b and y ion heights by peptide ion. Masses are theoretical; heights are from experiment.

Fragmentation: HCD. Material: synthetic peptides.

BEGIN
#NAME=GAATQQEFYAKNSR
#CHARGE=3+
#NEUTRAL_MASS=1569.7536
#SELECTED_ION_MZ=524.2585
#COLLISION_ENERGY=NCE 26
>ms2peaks
129.0659  277 "b(2)"
175.1190  7 "y(1)"
200.1030  163 "b(3)"
252.6481  8 "y(4)^2+"
262.1510  13 "y(2)"
288.1666  28 "y(5)^2+"
301.1506  108 "b(4)"
369.6983  66 "y(6)^2+"
376.1939  67 "y(3)"
429.2092  24 "b(5)"
443.2325  89 "y(7)^2+"
504.2889  55 "y(4)"
507.7538  124 "y(8)^2+"
571.7831  467 "y(9)^2+"
575.3260  103 "y(5)"
635.8124  595 "y(10)^2+"
686.3362  1000 "y(11)^2+"
721.8548  913 "y(12)^2+"
738.3893  78 "y(6)"
885.4577  75 "y(7)"
1014.5003  55 "y(8)"
1142.5588  53 "y(9)"
END

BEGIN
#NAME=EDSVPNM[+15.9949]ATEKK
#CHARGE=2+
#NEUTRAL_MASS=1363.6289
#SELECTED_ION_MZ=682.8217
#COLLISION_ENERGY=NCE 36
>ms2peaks
147.1128  75 "y(1)"
245.0768  293 "b(2)"
275.2078  117 "y(2)"
332.1089  461 "b(3)"
404.2504  40 "y(3)"
419.2104  25 "y(7)^2+"
431.1772  29 "b(4)"
467.7368  437 "y(8)^2+"
505.2980  93 "y(4)"
517.2710  20 "y(9)^2+"
560.7870  12 "y(10)^2+"
576.3351  86 "y(5)"
723.3705  68 "y(6)"
837.4135  104 "y(7)"
934.4662  1000 "y(8)"
1033.5347  22 "y(9)"
1120.5667  26 "y(10)"
END

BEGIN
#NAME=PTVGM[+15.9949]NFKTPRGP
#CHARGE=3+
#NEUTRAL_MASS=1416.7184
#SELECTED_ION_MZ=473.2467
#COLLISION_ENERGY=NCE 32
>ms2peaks
116.0706  84 "y(1)"
173.0921  61 "y(2)"
199.1077  341 "b(2)"
213.6266  17 "y(4)^2+"
264.1505  19 "y(5)^2+"
298.1761  20 "b(3)"
328.1979  30 "y(6)^2+"
329.1932  44 "y(3)"
355.1976  45 "b(4)"
401.7321  33 "y(7)^2+"
426.2459  780 "y(4)"
458.7536  112 "y(8)^2+"
496.7471  10 "b(9)^2+"
502.2330  44 "b(5)"
527.2936  870 "y(5)"
532.2713  118 "y(9)^2+"
560.7820  859 "y(10)^2+"
610.3162  831 "y(11)^2+"
616.2759  65 "b(6)"
651.8348  114 "b(12)^2+"
655.3886  525 "y(6)"
660.8401  1000 "y(12)^2+"
763.3444  14 "b(7)"
802.4570  160 "y(7)"
916.4999  135 "y(8)"
1120.5568  56 "y(10)"
END

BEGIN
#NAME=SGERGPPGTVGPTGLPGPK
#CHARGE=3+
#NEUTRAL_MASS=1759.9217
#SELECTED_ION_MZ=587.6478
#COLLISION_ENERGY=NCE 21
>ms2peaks
292.6430  35 "b(6)^2+"
301.1870  19 "y(3)"
341.1694  25 "b(7)^2+"
383.7265  1000 "y(8)^2+"
398.2398  134 "y(4)"
412.2372  717 "y(9)^2+"
420.2039  278 "b(9)^2+"
461.7715  230 "y(10)^2+"
469.7382  313 "b(10)^2+"
498.2489  742 "b(11)^2+"
511.3239  31 "y(5)"
546.7753  36 "b(12)^2+"
568.3453  144 "y(6)"
584.2787  45 "b(6)"
597.2991  53 "b(13)^2+"
625.8098  29 "b(14)^2+"
669.3930  109 "y(7)"
682.3519  28 "b(15)^2+"
738.3529  55 "b(8)"
766.4457  957 "y(8)"
823.4672  870 "y(9)"
839.4006  344 "b(9)"
922.5356  76 "y(10)"
938.4690  502 "b(10)"
995.4905  332 "b(11)"
END

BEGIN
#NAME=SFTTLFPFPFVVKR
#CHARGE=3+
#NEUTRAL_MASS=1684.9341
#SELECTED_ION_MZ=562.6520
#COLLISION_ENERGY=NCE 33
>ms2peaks
175.1190  93 "y(1)"
235.1077  427 "b(2)"
251.1790  15 "y(4)^2+"
303.2139  38 "y(2)"
324.7132  23 "y(5)^2+"
336.1554  92 "b(3)"
373.2396  661 "y(6)^2+"
402.2823  103 "y(3)"
437.2031  13 "b(4)"
446.7738  148 "y(7)^2+"
495.3002  516 "y(8)^2+"
501.3507  198 "y(4)"
550.2871  16 "b(5)"
568.8344  412 "y(9)^2+"
625.3764  30 "y(10)^2+"
648.4191  186 "y(5)"
675.9003  25 "y(11)^2+"
697.3555  10 "b(6)"
726.4241  35 "y(12)^2+"
745.4719  1000 "y(6)"
794.4083  3 "b(7)"
892.5403  145 "y(7)"
989.5931  730 "y(8)"
1136.6615  87 "y(9)"
1249.7456  19 "y(10)"
END

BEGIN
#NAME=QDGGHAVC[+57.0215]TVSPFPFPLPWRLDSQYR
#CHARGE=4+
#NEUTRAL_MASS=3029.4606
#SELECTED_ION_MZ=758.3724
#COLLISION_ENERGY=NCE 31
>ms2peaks
175.1190  50 "y(1)"
244.0928  20 "b(2)"
333.1537  26 "b(7)^2+"
413.1690  16 "b(8)^2+"
463.6929  53 "b(9)^2+"
477.5895  18 "y(11)^3+"
513.2271  18 "b(10)^2+"
526.6123  17 "y(12)^3+"
553.2729  97 "y(4)"
556.7431  53 "b(11)^2+"
558.9632  57 "y(13)^3+"
566.2318  26 "b(6)"
605.2695  26 "b(12)^2+"
607.9860  32 "y(14)^3+"
610.8122  32 "y(9)^2+"
640.3369  23 "y(15)^3+"
665.3002  62 "b(7)"
667.3542  12 "y(10)^2+"
669.3476  43 "y(16)^3+"
702.3704  18 "y(17)^3+"
715.8806  363 "y(11)^2+"
788.3967  16 "b(21)^3+"
789.4148  93 "y(12)^2+"
825.3308  18 "b(8)"
837.9412  1000 "y(13)^2+"
911.4754  131 "y(14)^2+"
926.3785  60 "b(9)"
960.0018  578 "y(15)^2+"
1003.5178  362 "y(16)^2+"
1025.4469  48 "b(10)"
1053.0520  28 "y(17)^2+"
1112.4789  43 "b(11)"
END

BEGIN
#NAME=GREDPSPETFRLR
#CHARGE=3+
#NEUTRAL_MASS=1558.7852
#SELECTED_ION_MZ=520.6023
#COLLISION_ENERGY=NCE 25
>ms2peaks
175.1190  24 "y(1)"
214.1299  8 "b(2)"
278.1297  5 "b(5)^2+"
288.2030  3 "y(2)"
321.6457  7 "b(6)^2+"
343.1725  6 "b(3)"
346.7137  59 "y(5)^2+"
370.1721  5 "b(7)^2+"
434.6934  6 "b(8)^2+"
458.1994  488 "b(4)"
459.7614  25 "y(7)^2+"
503.2774  4 "y(8)^2+"
551.8038  1000 "y(9)^2+"
555.2521  5 "b(5)"
609.3173  14 "y(10)^2+"
636.8020  14 "b(11)^2+"
642.2842  37 "b(6)"
673.8386  22 "y(11)^2+"
692.4202  6 "y(5)"
693.3441  29 "b(12)^2+"
868.3795  22 "b(8)"
END

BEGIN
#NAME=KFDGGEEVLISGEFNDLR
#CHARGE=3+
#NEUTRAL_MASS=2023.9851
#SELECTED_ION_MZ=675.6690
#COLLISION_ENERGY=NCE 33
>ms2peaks
175.1190  215 "y(1)"
276.1707  11 "b(2)"
288.2030  612 "y(2)"
317.6452  9 "b(6)^2+"
332.6743  25 "y(5)^2+"
382.1665  56 "b(7)^2+"
391.1976  51 "b(3)"
397.1956  8 "y(6)^2+"
403.2299  65 "y(3)"
425.7063  5 "y(7)^2+"
431.7007  77 "b(8)^2+"
469.2223  27 "y(8)^2+"
488.2427  33 "b(9)^2+"
505.2405  22 "b(5)"
517.2729  164 "y(4)"
525.7643  12 "y(9)^2+"
588.3008  29 "b(11)^2+"
634.2831  98 "b(6)"
664.3413  363 "y(5)"
763.3257  436 "b(7)"
793.3839  132 "y(6)"
850.4053  569 "y(7)"
862.3941  688 "b(8)"
937.4374  1000 "y(8)"
975.4782  542 "b(9)"
1050.5215  214 "y(9)"
1088.5623  63 "b(10)"
1163.6055  31 "y(10)"
1175.5942  10 "b(11)"
1361.6583  10 "b(13)"
END

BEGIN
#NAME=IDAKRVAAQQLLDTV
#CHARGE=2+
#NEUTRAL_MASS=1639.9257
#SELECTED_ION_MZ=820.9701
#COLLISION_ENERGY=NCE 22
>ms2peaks
219.1339  47 "y(2)"
229.1183  20 "b(2)"
334.1609  19 "y(3)"
447.2449  30 "y(4)"
541.3093  36 "b(10)^2+"
560.3290  39 "y(5)"
584.3515  33 "b(5)"
597.8513  289 "b(11)^2+"
654.3933  433 "b(12)^2+"
683.4199  32 "b(6)"
688.3876  40 "y(6)"
706.9146  458 "y(13)^2+"
711.9068  1000 "b(13)^2+"
754.4570  80 "b(7)"
762.4307  545 "b(14)^2+"
816.4462  35 "y(7)"
825.4941  60 "b(8)"
887.4833  28 "y(8)"
953.5527  63 "b(9)"
1081.6113  53 "b(10)"
1194.6953  61 "b(11)"
1307.7794  37 "b(12)"
1422.8064  13 "b(13)"
END

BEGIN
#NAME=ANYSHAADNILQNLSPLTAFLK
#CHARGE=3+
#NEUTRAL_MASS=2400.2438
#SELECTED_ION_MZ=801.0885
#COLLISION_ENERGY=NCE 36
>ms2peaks
147.1128  287 "y(1)"
186.0873  46 "b(2)"
260.1969  157 "y(2)"
395.2471  50 "y(7)^2+"
407.2653  129 "y(3)"
472.6965  73 "b(9)^2+"
478.3024  158 "y(4)"
529.2385  73 "b(10)^2+"
573.2416  142 "b(5)"
579.3501  254 "y(5)"
644.2787  263 "b(6)"
715.3158  77 "b(7)"
789.4869  699 "y(7)"
830.3428  202 "b(8)"
876.5189  577 "y(8)"
944.3857  1000 "b(9)"
989.6030  77 "y(9)"
1057.4697  663 "b(10)"
1103.6459  224 "y(10)"
1170.5538  214 "b(11)"
1231.7045  47 "y(11)"
END